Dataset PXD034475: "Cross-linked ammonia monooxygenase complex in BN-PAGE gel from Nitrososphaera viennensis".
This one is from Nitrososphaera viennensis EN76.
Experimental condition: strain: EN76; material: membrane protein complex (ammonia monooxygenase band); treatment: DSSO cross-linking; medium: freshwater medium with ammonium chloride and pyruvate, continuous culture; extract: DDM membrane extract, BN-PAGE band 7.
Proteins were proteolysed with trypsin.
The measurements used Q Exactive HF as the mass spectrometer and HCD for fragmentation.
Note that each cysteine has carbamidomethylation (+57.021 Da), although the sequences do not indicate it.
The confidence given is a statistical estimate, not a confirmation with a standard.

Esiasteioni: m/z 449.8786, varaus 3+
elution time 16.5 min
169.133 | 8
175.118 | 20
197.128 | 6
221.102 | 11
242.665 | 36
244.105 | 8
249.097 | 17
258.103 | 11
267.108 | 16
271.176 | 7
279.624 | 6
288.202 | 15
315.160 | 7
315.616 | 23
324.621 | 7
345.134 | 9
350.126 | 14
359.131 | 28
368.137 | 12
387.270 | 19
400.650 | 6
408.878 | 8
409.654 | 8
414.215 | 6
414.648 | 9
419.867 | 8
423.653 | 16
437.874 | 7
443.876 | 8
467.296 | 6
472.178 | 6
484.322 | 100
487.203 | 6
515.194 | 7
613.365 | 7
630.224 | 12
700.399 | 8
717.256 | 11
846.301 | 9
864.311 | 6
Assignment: EHEHDSEPVLR 0.99
Modifications: none
Molecular formula: C56H86N18O21
Share of listed intensity explained: 79%
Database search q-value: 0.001
Protein match: Putative blue (Type 1) copper domain protein (NVIE_027550, A0A060HVG4)
Species: Nitrososphaera viennensis
Precursor neutral mass: 1346.614 Da
Order taken from the database: E1-H2, E3-D5
Ions assigned: internal PV-CO = 169.133 | y1 = 175.118 | internal PV = 197.128 | y4++ = 242.665 | b2-H2O = 249.097 | b4-H2O++ = 258.103 | b2 = 267.108 | y2-NH3 = 271.176 | y2 = 288.202 | b5-H2O++ = 315.616 | b5++ = 324.621 | b6-H2O++ = 359.131 | b6++ = 368.137 | y3 = 387.270 | b7-H2O++ = 423.653 | parent-H2O+++ = 443.876 | y4-NH3 = 467.296 | b8-H2O++ = 472.178 | y4 = 484.322 | b4-H2O = 515.194 | y5 = 613.365 | b5-H2O = 630.224 | y6 = 700.399 | b6-H2O = 717.256 | b7-H2O = 846.301 | b7 = 864.311